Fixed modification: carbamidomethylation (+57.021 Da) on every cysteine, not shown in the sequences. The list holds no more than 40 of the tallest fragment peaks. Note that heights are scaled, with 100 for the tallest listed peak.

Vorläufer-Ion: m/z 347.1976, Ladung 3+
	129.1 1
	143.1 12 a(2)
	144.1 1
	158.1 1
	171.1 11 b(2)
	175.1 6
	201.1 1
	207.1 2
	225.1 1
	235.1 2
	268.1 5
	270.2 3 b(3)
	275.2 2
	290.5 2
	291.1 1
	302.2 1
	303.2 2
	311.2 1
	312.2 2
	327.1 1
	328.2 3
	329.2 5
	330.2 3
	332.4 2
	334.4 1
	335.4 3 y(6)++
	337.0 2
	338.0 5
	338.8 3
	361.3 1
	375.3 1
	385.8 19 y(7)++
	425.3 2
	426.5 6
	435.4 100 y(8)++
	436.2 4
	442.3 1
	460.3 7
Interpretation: GLVTHQLSGK [85%]
Modifications: none
Molecular formula: C45H78N14O14
Error: -10.8 ppm
Intensity explained: 65%
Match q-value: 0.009
Residues whose order the peaks leave open: G1-L2, H5-K10

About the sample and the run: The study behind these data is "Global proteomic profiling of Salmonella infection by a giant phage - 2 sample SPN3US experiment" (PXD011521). The enzyme used for digestion was trypsin. Analysis was carried out on LTQ Orbitrap Velos. Expect fragment mass errors of up to 0.5 m/z.